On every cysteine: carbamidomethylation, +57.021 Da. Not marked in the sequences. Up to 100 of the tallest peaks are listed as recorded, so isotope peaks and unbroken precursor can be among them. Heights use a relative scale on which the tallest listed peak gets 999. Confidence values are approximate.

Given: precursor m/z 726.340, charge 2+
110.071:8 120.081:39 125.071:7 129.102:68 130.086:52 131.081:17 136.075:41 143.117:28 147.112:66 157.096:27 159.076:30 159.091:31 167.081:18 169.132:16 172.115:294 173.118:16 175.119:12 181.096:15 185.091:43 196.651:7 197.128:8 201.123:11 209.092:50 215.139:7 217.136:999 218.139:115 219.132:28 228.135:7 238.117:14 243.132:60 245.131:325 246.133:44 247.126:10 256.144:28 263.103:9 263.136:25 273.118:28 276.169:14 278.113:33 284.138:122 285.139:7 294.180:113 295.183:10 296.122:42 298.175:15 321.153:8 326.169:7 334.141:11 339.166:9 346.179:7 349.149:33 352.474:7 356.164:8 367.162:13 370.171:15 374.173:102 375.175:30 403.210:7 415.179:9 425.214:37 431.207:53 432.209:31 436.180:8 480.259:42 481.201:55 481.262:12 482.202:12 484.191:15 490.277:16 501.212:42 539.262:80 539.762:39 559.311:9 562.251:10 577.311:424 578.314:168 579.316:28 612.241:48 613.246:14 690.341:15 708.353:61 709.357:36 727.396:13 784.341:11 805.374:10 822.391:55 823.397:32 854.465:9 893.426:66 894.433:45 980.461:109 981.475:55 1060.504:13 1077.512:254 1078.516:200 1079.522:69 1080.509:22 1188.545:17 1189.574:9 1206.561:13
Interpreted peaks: 120.081 immonium F | 129.102 y1-H2O | 130.086 y1-NH3 | 131.081 int(SA-CO) | 147.112 y1 | 157.096 int(PS-CO) | 159.076 int(SA) | 159.091 immonium W | 167.081 int(PS-H2O) | 185.091 int(PS) | 215.139 int(LE-CO) | 217.136 a2 | 218.139 a2 iso1 | 243.132 int(LE) | 245.131 b2 | 246.133 b2 iso1 | 256.144 int(PW-CO) | 273.118 int(SAN) | 276.169 y2-H2O | 284.138 int(PW) | 285.139 int(PW) iso1 | 294.180 y2 | 295.183 y2 iso1 | 346.179 a3 | 356.164 b3-H2O | 370.171 int(PSAN) | 374.173 b3 | 375.175 b3 iso1 | 415.179 int(MPW) | 431.207 int(PWF) | 432.209 int(PWF) iso1 | 480.259 y3 | 481.262 y3 iso1 | 501.212 int(PSANM) | 539.262 y9++ | 539.762 y9++ iso1 | 577.311 y4 | 578.314 y4 iso1 | 579.316 y4 iso2 | 708.353 y5 | 709.357 y5 iso1 | 805.374 y6-NH3 | 822.391 y6 | 823.397 y6 iso1 | 893.426 y7 | 894.433 y7 iso1 | 980.461 y8 | 1077.512 y9 | 1078.516 y9 iso1 | 1079.522 y9 iso2 | 1188.545 y10-H2O | 1206.561 y10
Shortlist:
- MLEPSANMPWFK picked at isotope +1: 90%
Formula: C67H99N15O17S2 | Matched intensity: 79% | Backbone bonds with an ion: 10 of 11 | Measured neutral mass: 1450.665 Da (M+1 peak)

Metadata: The sample was obtained from Homo sapiens. For these spectra the fragmentation method was HCD.